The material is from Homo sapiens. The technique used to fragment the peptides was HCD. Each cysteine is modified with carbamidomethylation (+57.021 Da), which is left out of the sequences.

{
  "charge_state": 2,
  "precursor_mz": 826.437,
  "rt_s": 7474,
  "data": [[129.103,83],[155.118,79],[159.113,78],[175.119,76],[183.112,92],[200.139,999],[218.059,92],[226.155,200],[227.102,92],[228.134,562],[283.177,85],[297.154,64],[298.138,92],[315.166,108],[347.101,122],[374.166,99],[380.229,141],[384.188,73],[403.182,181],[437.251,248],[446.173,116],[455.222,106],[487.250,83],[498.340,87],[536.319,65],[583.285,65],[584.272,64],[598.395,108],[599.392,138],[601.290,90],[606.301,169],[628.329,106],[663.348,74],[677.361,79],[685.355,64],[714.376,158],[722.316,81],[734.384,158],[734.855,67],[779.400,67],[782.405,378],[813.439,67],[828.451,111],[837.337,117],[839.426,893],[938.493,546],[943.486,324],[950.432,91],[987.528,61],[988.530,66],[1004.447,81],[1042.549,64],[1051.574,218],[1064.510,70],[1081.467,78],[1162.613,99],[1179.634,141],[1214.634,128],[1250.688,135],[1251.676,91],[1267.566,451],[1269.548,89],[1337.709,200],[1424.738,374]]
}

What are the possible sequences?
NISSAQIVGPGPKPEAS
Estimated probability: 99%

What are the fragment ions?
200.14 → a2
839.43 → y9
228.13 → b2
938.49 → y10
782.41 → y8
1424.74 → y15
1051.57 → y11
226.16 → int. PK
1337.71 → y14
403.18 → y4
714.38 → b7
380.23 → int. PGPK
1179.63 → y12
315.17 → b3
455.22 → b5-H2O
628.33 → y6
1162.61 → y12-NH3
374.17 → int. SSAQ
227.10 → int. PE
298.14 → b3-NH3
601.29 → b6
283.18 → int. GPK
384.19 → b4-H2O
813.44 → b8
583.29 → b6-H2O
584.27 → b6-NH3
685.36 → y7
297.15 → b3-H2O